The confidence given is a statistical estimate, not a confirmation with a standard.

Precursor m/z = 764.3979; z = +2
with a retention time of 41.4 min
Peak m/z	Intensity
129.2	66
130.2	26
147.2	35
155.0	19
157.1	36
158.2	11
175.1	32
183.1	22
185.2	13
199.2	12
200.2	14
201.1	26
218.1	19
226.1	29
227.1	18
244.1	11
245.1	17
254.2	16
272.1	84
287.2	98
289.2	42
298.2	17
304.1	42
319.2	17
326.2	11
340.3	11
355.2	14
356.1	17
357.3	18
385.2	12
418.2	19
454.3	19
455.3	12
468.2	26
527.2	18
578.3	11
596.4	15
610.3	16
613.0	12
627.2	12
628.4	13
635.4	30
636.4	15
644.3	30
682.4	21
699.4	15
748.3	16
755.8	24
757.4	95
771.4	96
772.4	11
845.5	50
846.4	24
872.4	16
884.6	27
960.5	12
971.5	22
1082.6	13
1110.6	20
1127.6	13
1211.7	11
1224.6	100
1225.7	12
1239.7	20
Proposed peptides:
1. FRPGVVDLPEENR 99%
Modifications: none | Calculated monoisotopic mass: 1526.7841 Da | Intensity explained: 52% | Species: Homo sapiens | Precursor neutral mass: 1526.781 Da | Cleavage: one end was not made by the enzyme
Peak annotations:
  157.1 y1-H2O
  175.1 y1
  272.1 y2-NH3
  287.2 b2-NH3
  289.2 y2
  304.1 b2
  418.2 y3
  613.0 y11(2+)
  628.4 a6
  644.3 y5
  757.4 y6
  771.4 b7
  772.4 b7 iso1
  872.4 y7
  884.6 b8
  971.5 y8
  1082.6 a10
  1110.6 b10
  1127.6 y10
  1211.7 a11
  1224.6 y11
  1225.7 y11 iso1
  1239.7 b11

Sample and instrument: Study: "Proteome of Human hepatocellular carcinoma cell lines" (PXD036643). Taxon: Homo sapiens. Proteolysis: trypsin. Recorded with HCD fragmentation (instrument: Q Exactive HF). The fragment scans are low resolution (about ±0.5 m/z).